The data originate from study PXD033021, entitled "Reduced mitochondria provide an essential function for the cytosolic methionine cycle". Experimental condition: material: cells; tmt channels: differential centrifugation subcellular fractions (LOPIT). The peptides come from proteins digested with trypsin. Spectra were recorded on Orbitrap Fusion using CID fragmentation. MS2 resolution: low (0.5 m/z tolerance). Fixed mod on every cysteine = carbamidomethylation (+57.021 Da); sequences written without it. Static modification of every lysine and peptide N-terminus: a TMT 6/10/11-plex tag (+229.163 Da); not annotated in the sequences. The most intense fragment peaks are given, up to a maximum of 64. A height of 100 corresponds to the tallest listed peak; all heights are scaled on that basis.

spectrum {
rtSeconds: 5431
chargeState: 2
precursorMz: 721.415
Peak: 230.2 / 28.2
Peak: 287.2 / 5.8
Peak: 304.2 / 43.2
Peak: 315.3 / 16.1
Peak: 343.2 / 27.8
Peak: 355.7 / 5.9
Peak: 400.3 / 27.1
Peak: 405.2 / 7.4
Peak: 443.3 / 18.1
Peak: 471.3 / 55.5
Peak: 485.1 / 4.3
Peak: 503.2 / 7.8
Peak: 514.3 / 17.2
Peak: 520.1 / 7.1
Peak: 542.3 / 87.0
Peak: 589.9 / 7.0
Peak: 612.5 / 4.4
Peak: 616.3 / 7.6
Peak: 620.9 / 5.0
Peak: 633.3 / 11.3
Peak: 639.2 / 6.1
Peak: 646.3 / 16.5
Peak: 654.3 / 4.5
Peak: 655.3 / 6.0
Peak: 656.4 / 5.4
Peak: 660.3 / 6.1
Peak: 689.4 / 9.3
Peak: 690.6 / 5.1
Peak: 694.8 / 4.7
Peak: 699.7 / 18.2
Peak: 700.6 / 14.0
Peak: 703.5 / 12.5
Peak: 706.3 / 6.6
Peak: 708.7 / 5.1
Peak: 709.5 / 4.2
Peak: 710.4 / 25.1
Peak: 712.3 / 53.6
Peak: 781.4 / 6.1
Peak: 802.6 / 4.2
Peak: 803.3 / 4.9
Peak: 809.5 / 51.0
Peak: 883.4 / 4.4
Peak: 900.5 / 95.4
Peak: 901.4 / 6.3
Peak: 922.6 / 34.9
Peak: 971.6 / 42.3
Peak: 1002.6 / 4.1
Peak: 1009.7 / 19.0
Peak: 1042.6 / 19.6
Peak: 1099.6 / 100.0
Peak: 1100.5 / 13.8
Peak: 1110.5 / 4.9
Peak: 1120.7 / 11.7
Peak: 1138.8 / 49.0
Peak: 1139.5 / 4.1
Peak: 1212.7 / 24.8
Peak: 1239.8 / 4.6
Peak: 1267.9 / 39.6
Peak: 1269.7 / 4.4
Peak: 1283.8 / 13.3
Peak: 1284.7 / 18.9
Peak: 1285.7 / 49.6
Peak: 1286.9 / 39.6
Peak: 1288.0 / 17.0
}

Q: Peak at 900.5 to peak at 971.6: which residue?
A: The peaks are 71.1 apart, matching alanine (A) with residue mass 71.0.

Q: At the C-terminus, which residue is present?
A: That is arginine (R).

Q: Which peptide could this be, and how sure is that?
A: LGAAPAVLSEER, probability 99%

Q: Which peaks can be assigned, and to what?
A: y2 +ER 304.2; y4 +SE 520.1; y5 +L 633.3; y8 +PAV 900.5; y9 +A 971.6; y10 +A 1042.6; y11 +G 1099.6; b1 +L 343.2; b2 +G 400.3; b3 +A 471.3; b4 +A 542.3; b6 +PA 710.4; b7 +V 809.5; b8 +L 922.6; b9 +S 1009.7; b10 +E 1138.8; b11 +E 1267.9; y2-17 287.2; y4-17 503.2; y5-17 616.3; y8-17 883.4; b10-18 1120.7; a1 315.3; a3 443.3; a4 514.3; a11 1239.8; p-18^2+ 712.3; y8 iso1 901.4; y11 iso1 1100.5